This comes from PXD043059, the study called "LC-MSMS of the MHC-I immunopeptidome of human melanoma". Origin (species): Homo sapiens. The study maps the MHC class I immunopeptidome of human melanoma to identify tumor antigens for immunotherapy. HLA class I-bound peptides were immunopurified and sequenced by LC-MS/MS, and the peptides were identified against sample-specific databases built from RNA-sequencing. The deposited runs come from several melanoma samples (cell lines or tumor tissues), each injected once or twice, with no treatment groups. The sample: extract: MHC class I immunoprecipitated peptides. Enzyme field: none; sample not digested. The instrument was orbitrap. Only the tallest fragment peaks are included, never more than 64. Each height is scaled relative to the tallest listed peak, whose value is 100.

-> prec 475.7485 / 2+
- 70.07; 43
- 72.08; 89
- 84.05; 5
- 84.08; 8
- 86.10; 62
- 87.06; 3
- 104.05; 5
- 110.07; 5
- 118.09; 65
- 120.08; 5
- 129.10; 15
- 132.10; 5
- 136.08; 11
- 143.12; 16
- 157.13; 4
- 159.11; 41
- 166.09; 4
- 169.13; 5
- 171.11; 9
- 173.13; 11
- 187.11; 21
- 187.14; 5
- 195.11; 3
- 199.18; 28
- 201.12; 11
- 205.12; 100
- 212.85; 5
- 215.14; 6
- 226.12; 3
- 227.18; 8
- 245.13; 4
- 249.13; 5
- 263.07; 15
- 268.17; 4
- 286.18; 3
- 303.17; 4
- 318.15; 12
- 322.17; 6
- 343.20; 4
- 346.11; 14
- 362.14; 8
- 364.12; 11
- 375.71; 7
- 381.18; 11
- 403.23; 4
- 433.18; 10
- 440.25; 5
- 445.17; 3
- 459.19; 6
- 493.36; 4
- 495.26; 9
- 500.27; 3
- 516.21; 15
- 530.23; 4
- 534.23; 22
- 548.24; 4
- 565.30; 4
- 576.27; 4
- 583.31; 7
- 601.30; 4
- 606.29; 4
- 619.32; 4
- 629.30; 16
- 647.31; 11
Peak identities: 118.09 y1; 205.12 y2; 171.11 b2; 318.15 b3; 433.18 b4; 534.23 b5; 647.31 b6; 187.11 y2-H2O; 286.18 y3-H2O; 516.21 b5-H2O; 629.30 b6-H2O; 143.12 a2; 619.32 a6; 187.14 int(TL-CO); 215.14 int(TL); 263.07 int(M(+15.99)D); 346.11 int(M(+15.99)DT-H2O); 362.14 int(VM(+15.99)D); 364.12 int(M(+15.99)DT); 72.08 imm(V); 86.10 imm(L/I); 104.05 imm(M)
Suggested sequence: AVM(+15.99)DTLVSV
Assignment confidence: almost certain, 99%
Elemental formula: C40H71N9O15S
Monoisotopic mass: 949.4790 Da
Precursor mass error: +3.6 ppm
Protein: Zinc finger ZZ-type and EF-hand domain-containing protein 1 (ZZEF1, O43149)
Taxon: Homo sapiens
Order not fixed by the main ion series: A1-V2